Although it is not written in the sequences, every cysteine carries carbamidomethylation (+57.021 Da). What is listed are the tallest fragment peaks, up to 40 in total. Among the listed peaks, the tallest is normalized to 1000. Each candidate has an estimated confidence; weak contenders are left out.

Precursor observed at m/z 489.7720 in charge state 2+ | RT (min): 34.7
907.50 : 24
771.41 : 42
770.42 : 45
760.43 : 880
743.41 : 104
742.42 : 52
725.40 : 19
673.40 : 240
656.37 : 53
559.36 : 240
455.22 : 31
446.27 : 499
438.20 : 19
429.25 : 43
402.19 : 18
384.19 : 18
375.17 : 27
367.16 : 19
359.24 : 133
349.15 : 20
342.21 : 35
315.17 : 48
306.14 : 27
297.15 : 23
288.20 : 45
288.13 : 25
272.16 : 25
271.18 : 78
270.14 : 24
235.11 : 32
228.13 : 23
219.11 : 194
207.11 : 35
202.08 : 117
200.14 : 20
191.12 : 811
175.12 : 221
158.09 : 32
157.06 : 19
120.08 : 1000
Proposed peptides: {"AFSNLSALR": 0.99}
Formula: C43H71N13O13 | Monoisotopic mass: 977.5294 Da | Precursor error: +0.0 ppm | Share of listed intensity explained: 95% | Backbone bonds with an ion: 8 of 8
Peak annotations: {"Imm-F": 120.08, "y_7+": 760.43, "a_2+": 191.12, "y_4+": 446.27, "y_5+": 559.36, "y_6+": 673.40, "y_1+": 175.12, "b_2+": 219.11, "y_3+": 359.24, "int(SN)": 202.08, "y_7-NH3+": 743.41, "y_2-NH3+": 271.18, "y_6-NH3+": 656.37, "y_7-H2O+": 742.42, "int(SNL)": 315.17, "y_2+": 288.20, "y_4-NH3+": 429.25, "y_3-NH3+": 342.21, "int(FS-CO)": 207.11, "y_1-NH3+": 158.09, "int(FS)": 235.11, "b_3+": 306.14, "b_3-H2O+": 288.13, "int(LSA)": 272.16, "y_8+": 907.50, "int(SNL-H2O)": 297.15, "int(NL)": 228.13, "int(FSN)": 349.15, "int(NL-CO)": 200.14}

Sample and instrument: Sample details: run type: standard. The technique used to fragment the peptides was HCD. Origin: chemical peptide synthesis.